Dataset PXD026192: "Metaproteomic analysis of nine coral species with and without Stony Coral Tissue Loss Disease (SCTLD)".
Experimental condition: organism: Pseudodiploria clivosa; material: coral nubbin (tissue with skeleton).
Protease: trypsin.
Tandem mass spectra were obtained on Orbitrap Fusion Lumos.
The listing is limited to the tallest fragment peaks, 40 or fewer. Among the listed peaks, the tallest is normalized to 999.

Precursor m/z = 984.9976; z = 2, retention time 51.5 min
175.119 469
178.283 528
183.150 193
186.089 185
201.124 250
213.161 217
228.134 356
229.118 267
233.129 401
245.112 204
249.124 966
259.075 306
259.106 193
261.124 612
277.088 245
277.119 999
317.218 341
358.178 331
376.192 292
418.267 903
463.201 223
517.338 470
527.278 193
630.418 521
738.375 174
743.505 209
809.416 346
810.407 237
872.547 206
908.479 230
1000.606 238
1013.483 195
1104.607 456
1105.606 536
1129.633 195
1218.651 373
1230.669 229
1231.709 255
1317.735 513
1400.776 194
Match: EFVEM[Oxidation]STEQEILVTGIK
P(correct): 99%
Lower-ranked matches: none close
Mods: oxidation on M5; Error: +2.3 ppm; Share of listed intensity explained: 54%; Bonds covered: 11 of 16; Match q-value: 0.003; Termini: one end was not made by the enzyme
Ion assignments:
277.119,b2
249.124,a2
418.267,y4
630.418,y6
1317.735,y12
517.338,y5
317.218,y3
358.178,b3-H2O
259.075,int EM[Oxidation]-H2O
376.192,b3
229.118,int VE
201.124,int VT
277.088,int EM[Oxidation]
1000.606,y9
213.161,int LV
743.505,y7
872.547,y8
1129.633,y10
259.106,b2-H2O